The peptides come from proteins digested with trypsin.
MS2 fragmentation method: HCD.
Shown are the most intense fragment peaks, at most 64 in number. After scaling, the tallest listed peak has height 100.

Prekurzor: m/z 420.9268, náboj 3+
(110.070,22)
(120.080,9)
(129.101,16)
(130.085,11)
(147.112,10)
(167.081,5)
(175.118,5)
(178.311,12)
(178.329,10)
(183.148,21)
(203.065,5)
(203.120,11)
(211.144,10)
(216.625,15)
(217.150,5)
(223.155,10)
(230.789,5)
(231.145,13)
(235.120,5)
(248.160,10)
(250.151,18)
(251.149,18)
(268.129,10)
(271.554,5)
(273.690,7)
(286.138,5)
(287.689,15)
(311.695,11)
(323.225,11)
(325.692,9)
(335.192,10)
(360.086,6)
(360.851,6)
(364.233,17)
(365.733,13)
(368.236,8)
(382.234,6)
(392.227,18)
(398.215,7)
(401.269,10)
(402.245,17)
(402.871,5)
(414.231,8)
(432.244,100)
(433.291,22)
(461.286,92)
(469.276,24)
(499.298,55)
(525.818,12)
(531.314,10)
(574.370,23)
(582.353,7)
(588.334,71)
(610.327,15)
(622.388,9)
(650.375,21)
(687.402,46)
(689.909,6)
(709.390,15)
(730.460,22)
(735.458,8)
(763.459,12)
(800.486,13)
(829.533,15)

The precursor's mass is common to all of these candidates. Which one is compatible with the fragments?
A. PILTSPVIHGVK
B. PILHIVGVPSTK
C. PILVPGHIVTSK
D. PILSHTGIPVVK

Choice B (PILHIVGVPSTK). Matched b and y ion counts: 5 for A, 19 for B, 6 for C and 5 for D.

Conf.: 0.99
Peak identities:
110.070,Imm-H
129.101,y1-H2O
130.085,y1-NH3
147.112,y1
183.148,a2
211.144,b2
216.625,y4^2
223.155,int. LH-CO
231.145,b4^2
248.160,y2
251.149,int. LH
268.129,int. PST-H2O
286.138,int. PST
287.689,b5^2
335.192,y3
364.233,int. ILH
365.733,b7^2
414.231,y4-H2O
432.244,y4
433.291,a4
461.286,b4
469.276,y9^2
525.818,y10^2
531.314,y5
574.370,b5
588.334,y6
687.402,y7
730.460,b7
800.486,y8
829.533,b8